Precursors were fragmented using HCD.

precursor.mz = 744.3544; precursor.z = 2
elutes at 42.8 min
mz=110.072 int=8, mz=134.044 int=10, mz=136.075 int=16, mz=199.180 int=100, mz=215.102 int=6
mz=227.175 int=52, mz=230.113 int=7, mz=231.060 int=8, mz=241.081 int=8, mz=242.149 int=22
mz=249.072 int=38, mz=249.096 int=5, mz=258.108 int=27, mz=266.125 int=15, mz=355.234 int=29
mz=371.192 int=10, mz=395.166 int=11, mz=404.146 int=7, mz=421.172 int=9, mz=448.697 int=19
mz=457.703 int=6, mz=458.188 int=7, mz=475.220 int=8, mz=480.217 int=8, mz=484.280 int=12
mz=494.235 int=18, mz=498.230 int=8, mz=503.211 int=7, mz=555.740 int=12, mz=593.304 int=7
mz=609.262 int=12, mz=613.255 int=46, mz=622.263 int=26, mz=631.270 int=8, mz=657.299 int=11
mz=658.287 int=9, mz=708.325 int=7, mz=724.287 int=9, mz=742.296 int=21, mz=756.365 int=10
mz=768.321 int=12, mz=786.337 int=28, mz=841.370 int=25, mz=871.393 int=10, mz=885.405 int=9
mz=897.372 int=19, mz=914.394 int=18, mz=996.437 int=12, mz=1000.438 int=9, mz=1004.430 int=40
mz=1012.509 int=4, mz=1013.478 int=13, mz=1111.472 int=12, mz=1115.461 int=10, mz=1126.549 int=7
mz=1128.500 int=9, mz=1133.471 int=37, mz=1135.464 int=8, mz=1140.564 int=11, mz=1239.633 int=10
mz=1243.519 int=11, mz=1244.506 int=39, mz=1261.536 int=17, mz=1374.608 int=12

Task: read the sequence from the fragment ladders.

At charge 2+, a precursor m/z of 744.3544 gives a neutral mass of 1486.694 Da.

The y ladder begins at 19.018 (water plus a proton) and is read from the C-terminus:
y1 134.044: +115.026 = D
y2 249.072: +115.028 = D
y ion 613.255: +364.183 = an unresolved gap
y ion 742.296: +129.041 = E
y ion 841.370: +99.074 = V
y ion 1004.430: +163.060 = Y
y ion 1133.471: +129.041 = E
y ion 1261.536: +128.065 = Q
y ion 1374.608: +113.072 = L/I
Delta mass, final y ion to intact peptide (MH+): 113.09 = L/I

b ladder (N-terminus first), start = proton (1.007):
b2 227.175: +226.168 = tentatively L/I + L/I
b3 355.234: +128.059 = Q
b4 484.280: +129.046 = E
b ion 1012.509: +528.229 = an unresolved gap
b ion 1140.564: +128.055 = Q
b ion 1239.633: +99.069 = V
Step from the last b ion to MH+ less water: 230.06 = tentatively D + D

Between the cleavages of b 1012.509 and y 613.255, by the precursor mass: 137.06 = H

The spectrum matches ILQEYVEHQVDD, whose calculated mass is 1486.694 Da. The masses do not tell L from I, so that choice is not read from the ladders.

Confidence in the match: 99%
Ions assigned:
- 199.180: a(2)
- 227.175: b(2)
- 613.255: y(5)
- 1004.430: y(8)
- 1244.506: y(10)-NH3
- 249.072: y(2)
- 1133.471: y(9)
- 355.234: b(3)
- 258.108: int(QE)
- 622.263: y(10)-H2O^2
- 841.370: y(7)
- 242.149: int(LQ)
- 742.296: y(6)
- 494.235: int(VEHQ)
- 1261.536: y(10)
- 136.075: imm. Y
- 266.125: int(HQ)
- 1374.608: y(11)
- 484.280: b(4)
- 395.166: int(EHQ)
- 1243.519: y(10)-H2O
- 1140.564: b(9)
- 371.192: int(LQE)
- 1115.461: y(9)-H2O
- 134.044: y(1)
- 1239.633: b(10)
- 421.172: int(QEY)
- 724.287: y(6)-H2O
- 480.217: int(HQVD)
- 631.270: y(10)^2
- 231.060: y(2)-H2O
- 110.072: imm. H
- 458.188: y(4)-H2O
- 230.113: int(QE-CO)
- 215.102: int(VD)
- 1012.509: b(8)